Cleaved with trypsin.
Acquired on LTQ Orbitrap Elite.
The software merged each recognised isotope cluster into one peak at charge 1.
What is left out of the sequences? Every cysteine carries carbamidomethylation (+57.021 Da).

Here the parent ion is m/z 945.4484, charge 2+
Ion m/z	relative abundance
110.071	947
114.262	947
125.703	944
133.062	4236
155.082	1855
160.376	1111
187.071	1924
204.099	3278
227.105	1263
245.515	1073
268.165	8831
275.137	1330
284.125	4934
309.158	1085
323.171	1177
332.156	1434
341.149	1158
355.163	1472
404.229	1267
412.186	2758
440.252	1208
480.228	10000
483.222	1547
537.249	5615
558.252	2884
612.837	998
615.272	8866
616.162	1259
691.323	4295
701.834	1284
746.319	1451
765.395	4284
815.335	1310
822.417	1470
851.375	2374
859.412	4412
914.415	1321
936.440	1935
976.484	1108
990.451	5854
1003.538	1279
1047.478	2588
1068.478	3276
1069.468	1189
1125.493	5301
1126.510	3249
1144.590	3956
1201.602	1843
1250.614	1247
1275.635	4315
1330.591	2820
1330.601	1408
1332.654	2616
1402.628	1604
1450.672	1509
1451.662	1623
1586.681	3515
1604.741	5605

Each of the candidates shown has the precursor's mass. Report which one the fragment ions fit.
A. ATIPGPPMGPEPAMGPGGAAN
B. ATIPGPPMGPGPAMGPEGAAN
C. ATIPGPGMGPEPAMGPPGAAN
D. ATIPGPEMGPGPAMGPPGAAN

The answer is B.

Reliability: very high
Labelled peaks: 480.23 internal PGPPM, 615.27 y7, 268.17 b3-18, 537.25 internal PGPPMG, 1604.74 y18, 1125.49 y13, 284.13 internal GPE, 1275.64 b14, 765.40 b8, 133.06 y1, 1144.59 b13, 1586.68 y18-18, 204.10 y2, 1068.48 y12, 558.25 y6, 1332.65 b15, 936.44 precursor-18^2+, 187.07 y2-17, 155.08 b2-18, 1450.67 y16, 355.16 internal PEGA, 822.42 b9, 746.32 y8, 332.16 y4, 275.14 y3, 914.42 y10, 227.11 internal PE, 440.25 b5, 323.17 internal PGPA, 341.15 internal GPEG, 976.48 b11, 309.16 internal GPGP